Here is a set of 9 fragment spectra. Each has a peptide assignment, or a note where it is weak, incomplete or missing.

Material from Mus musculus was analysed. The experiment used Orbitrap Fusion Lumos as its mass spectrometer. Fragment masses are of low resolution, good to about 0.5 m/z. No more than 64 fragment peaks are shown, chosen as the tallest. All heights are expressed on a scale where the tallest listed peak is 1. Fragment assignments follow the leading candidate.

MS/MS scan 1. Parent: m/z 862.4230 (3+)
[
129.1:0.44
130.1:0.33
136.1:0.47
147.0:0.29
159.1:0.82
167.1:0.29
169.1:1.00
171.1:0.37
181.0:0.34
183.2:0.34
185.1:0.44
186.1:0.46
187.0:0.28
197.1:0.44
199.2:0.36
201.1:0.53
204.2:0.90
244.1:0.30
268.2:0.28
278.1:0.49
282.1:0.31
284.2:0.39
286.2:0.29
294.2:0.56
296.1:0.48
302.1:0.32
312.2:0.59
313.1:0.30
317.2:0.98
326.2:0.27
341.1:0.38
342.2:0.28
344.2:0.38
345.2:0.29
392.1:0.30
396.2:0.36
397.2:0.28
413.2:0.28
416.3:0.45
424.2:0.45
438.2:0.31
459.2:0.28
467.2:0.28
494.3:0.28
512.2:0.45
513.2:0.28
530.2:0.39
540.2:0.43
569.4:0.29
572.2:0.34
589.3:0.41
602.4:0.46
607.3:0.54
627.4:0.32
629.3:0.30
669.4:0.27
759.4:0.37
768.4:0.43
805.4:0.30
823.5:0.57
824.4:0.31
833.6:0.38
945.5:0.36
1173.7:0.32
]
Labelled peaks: no assignments
Candidates, best first: not identified
Precursor neutral mass: 2584.247 Da

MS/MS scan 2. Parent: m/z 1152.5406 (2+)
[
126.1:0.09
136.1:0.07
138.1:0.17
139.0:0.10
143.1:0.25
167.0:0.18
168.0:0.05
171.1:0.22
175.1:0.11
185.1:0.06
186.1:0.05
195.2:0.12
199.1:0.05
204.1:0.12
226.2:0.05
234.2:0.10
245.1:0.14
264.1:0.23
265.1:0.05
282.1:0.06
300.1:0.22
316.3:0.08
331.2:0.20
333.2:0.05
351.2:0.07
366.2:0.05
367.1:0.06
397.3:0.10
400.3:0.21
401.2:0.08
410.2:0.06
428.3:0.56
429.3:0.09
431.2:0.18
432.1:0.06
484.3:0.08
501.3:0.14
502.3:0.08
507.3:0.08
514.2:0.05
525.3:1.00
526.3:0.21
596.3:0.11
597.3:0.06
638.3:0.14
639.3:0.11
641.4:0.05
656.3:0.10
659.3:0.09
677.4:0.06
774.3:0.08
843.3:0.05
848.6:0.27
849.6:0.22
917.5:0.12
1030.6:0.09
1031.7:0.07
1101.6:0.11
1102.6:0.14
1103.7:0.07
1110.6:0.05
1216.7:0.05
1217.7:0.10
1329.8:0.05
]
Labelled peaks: 175.1 y1 +R, 400.3 y3 +PQ, 501.3 y4 +T, 638.3 y5 +H, 848.6 y7 +PI, 171.1 b2 +GI, 300.1 b3 +E, 484.3 y4-NH3, 917.5 y8-H3PO4, 1030.6 y9-H3PO4, 1110.6 y9-H2O, 1101.6 y10-H3PO4, 1216.7 y11-H3PO4, 1329.8 y12-H3PO4, 282.1 b3-H2O, 143.1 a2, 1031.7 y9-H3PO4 iso1
Candidates, best first:
1. GIEFPM[Oxidation]ADLDALS[Phospho]PIHTPQR | 99%
Mods: oxidation on M6 and phosphorylation on S13 | Calculated mass: 2303.0657 Da | Explained intensity: 27% | Backbone bonds with an ion: 7 of 19 | Taxon: Mus musculus | Precursor neutral mass: 2303.067 Da

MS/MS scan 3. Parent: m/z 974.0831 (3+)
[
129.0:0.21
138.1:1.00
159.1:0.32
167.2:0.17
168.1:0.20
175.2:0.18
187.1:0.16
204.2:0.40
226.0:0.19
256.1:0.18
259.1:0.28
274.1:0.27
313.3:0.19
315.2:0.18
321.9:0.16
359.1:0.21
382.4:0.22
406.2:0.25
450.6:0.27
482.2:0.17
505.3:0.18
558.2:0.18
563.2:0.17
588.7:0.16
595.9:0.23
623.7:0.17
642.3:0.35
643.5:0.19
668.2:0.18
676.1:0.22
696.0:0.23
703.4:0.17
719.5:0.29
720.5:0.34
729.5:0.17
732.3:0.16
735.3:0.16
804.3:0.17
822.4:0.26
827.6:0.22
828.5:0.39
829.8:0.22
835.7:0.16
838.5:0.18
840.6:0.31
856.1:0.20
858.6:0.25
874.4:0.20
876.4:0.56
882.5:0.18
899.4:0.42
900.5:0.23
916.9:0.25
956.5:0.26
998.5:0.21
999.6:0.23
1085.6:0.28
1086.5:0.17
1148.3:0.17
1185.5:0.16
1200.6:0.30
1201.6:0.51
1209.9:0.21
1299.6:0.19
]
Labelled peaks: no assignments
Candidates, best first: no confident match
Precursor neutral mass: 2919.227 Da

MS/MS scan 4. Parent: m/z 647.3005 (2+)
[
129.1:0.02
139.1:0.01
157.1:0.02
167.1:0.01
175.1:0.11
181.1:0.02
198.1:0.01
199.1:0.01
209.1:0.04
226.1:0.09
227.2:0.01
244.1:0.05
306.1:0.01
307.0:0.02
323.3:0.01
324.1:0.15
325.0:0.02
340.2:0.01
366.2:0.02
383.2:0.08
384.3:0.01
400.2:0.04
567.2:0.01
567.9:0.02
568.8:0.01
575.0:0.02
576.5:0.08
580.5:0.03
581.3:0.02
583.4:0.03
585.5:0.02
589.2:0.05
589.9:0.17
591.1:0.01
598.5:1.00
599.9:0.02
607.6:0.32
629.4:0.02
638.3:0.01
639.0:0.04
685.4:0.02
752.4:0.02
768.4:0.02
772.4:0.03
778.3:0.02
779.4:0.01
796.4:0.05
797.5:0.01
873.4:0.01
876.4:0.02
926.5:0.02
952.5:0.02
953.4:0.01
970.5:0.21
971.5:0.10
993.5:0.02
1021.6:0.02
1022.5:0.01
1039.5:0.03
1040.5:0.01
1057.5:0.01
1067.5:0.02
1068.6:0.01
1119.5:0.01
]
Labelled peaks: 175.1 y1 +R, 583.4 y10^2, 226.1 b2 +QP, 400.2 y3-H2O, 685.4 y6-H3PO4, 383.2 y6-H2O^2, 772.4 y7-H3PO4, 970.5 y9-H3PO4, 1067.5 y10-H3PO4, 209.1 b2-NH3, 778.3 b8-H3PO4, 1021.6 b10-H3PO4, 598.5 precursor-H3PO4^2, 971.5 y9-H3PO4 iso1, 1022.5 b10-H3PO4 iso1, 1068.6 y10-H3PO4 iso1
Candidates, best first:
1. QPTPSST[Phospho]PSRR | 40%
2. QPTPSSTPS[Phospho]RR | 35%
3. QPTPSS[Phospho]TPSRR | 10%
4. QPTPS[Phospho]STPSRR | 5%
The fragments leave the site open.
Precursor neutral mass: 1292.586 Da

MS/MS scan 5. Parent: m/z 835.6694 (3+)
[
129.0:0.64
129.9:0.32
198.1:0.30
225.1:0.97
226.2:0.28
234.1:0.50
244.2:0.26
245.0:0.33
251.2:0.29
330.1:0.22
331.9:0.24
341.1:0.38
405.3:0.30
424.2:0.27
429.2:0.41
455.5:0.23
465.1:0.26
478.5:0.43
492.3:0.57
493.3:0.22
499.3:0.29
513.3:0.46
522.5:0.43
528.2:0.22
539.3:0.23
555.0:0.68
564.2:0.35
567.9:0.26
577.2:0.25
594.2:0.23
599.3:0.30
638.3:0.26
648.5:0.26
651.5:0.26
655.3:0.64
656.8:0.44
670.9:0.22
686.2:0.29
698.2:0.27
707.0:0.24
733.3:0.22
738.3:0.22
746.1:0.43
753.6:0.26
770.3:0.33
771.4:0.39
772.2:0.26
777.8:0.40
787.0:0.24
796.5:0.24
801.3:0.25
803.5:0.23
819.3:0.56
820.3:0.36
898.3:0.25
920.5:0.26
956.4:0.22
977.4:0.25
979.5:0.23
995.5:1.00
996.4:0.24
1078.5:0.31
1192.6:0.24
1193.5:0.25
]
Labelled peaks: 234.1 y2 +SK, 405.3 y4 +GN, 492.3 y5 +S, 655.3 y6 +Y, 770.3 y7 +D, 898.3 y8 +Q, 225.1 b2 +HS, 429.2 b4 +GF, 956.4 b9, 522.5 b10^2 +S, 787.0 b22^3, 330.1 y3-H2O, 638.3 y6-NH3, 977.4 y9-H2O, 1078.5 y10-H3PO4, 1192.6 y11-H3PO4, 686.2 b7-H2O, 801.3 b8-H2O, 707.0 b14-H3PO4^2, 599.3 b12-H2O^2 or b6-H2O, 819.3 b8 or b16-H3PO4^2, 995.5 y9 or y18^2, 493.3 y5 iso1
Candidates, best first:
1. HSGFSTSDHSTANT[Phospho]PQDYSGNSK | 45%
2. HSGFSTSDHS[Phospho]TANTPQDYSGNSK | 40%
3. HSGFSTSDHST[Phospho]ANTPQDYSGNSK | 10%
The fragments leave the site open.
Taxon: Mus musculus | Precursor neutral mass: 2503.986 Da

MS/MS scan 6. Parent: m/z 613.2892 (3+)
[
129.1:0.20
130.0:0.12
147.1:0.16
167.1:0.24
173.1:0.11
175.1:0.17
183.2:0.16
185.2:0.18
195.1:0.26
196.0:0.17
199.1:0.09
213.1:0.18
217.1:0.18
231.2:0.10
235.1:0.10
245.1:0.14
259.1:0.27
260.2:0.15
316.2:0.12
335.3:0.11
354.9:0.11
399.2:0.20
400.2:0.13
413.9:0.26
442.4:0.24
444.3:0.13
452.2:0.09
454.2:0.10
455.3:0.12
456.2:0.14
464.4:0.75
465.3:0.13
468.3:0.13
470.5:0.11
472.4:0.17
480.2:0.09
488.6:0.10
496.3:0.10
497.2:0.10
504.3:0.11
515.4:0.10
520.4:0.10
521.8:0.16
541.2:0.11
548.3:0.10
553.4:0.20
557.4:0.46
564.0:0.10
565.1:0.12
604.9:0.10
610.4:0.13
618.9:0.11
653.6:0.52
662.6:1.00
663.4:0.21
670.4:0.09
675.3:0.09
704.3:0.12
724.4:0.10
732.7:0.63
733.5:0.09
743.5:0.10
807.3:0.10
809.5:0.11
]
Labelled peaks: 175.1 y1 +R, 472.4 y4 +PVT, 464.4 y8^2, 521.8 y9^2 +D, 557.4 y10^2 +A, 662.6 y12^2 +PL, 610.4 y5-H2O, 653.6 y12-H2O^2, 259.1 b2-H2O or y2-NH3
Candidates, best first:
1. EM[Oxidation]GT[Phospho]PLADTPTRPVTR | 98%
Mods: oxidation on M2 and phosphorylation on T4 | Calculated mass: 1836.8441 Da | Explained intensity: 32% | Backbone bonds with an ion: 6 of 15 | Taxon: Mus musculus | Precursor neutral mass: 1836.846 Da

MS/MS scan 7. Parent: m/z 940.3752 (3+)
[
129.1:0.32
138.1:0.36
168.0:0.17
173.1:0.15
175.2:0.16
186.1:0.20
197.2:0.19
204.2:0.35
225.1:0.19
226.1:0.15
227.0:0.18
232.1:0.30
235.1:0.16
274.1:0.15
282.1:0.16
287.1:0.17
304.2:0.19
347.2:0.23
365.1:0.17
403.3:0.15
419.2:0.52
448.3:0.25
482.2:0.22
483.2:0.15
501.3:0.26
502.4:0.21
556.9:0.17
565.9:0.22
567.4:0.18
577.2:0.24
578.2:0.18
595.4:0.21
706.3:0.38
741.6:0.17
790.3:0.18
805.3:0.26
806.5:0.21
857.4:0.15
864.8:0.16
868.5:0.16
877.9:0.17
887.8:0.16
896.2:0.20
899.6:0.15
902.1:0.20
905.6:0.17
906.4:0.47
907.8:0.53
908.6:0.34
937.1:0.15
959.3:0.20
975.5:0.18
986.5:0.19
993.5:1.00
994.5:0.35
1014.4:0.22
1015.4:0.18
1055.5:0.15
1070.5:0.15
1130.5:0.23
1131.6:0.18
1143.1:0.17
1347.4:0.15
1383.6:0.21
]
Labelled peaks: 175.2 y1 +R, 232.1 y2 +G, 448.3 y4 +SE, 577.2 y5 +E, 706.3 y6 +E, 805.3 y7 +V, 403.3 y7^2, 906.4 y8 +T, 993.5 y9 +S, 1130.5 y10 +H, 565.9 y10^2, 304.2 b2 +FR, 419.2 b3 +D, 556.9 b9^2, 975.5 y9-H2O, 1014.4 b9-H3PO4, 287.1 b5^2 or b2-NH3, 907.8 precursor-H3PO4^3, 994.5 y9 iso1, 1015.4 b9-H3PO4 iso1, 1131.6 y10 iso1
Candidates, best first:
1. FRDPGS[Phospho]ENEFADDEHSTVEESEGR | 99%
Mods: phosphorylation on S6 | Calculated mass: 2818.0992 Da | Explained intensity: 43% | Backbone bonds with an ion: 12 of 23 | Taxon: Mus musculus | Precursor neutral mass: 2818.104 Da

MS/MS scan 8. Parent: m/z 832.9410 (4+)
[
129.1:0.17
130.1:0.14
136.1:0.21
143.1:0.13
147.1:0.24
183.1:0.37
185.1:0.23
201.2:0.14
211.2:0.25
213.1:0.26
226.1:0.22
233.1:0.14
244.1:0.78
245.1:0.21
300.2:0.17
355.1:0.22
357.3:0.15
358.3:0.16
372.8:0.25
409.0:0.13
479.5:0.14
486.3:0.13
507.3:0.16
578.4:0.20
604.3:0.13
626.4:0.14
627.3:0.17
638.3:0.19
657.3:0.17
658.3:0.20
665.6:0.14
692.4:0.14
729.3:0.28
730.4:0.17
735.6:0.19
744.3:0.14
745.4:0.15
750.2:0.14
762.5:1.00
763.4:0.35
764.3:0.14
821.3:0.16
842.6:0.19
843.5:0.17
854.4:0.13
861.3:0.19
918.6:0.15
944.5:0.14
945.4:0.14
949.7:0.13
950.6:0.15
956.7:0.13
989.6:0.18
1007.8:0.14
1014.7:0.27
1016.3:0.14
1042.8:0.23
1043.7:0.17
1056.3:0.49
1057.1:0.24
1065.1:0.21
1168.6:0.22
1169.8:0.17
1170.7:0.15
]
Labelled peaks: no assignments
Candidates, best first: no confident match
Precursor neutral mass: 3327.735 Da

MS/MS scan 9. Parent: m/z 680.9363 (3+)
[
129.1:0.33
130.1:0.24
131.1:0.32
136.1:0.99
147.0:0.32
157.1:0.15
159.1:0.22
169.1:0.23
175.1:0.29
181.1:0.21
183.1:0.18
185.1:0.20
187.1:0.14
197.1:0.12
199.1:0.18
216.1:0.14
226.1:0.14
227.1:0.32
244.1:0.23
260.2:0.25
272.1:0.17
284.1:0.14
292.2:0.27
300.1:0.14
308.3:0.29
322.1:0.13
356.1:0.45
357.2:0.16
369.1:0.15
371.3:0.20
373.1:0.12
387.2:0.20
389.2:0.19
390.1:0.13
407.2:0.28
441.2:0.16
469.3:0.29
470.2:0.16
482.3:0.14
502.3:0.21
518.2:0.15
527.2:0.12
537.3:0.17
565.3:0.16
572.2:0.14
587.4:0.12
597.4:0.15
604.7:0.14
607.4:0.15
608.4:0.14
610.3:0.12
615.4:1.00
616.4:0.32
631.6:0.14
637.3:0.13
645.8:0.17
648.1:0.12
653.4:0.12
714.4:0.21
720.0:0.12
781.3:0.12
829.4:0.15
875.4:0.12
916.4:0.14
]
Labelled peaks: 147.0 y1 +K, 260.2 y2 +L, 389.2 y3 +E, 518.2 y4 +E, 615.4 y5 +P, 308.3 y5^2, 714.4 y6 +V, 829.4 y7 +D, 916.4 y8 +S, 159.1 b2 +SA, 322.1 b3 +Y, 565.3 b5 +QD, 129.1 y1-H2O, 131.1 a2, 136.1 imm(Y), 616.4 y5 iso1
Candidates, best first:
1. SAYQDYDS[Phospho]DSDVPEELK | 85%
2. SAYQDYDSDS[Phospho]DVPEELK | 10%
The fragments leave the site open.
Mods: phosphorylation on S8 | Calculated mass: 2039.7885 Da | Explained intensity: 38% | Backbone bonds with an ion: 11 of 16 | Taxon: Mus musculus | Precursor neutral mass: 2039.787 Da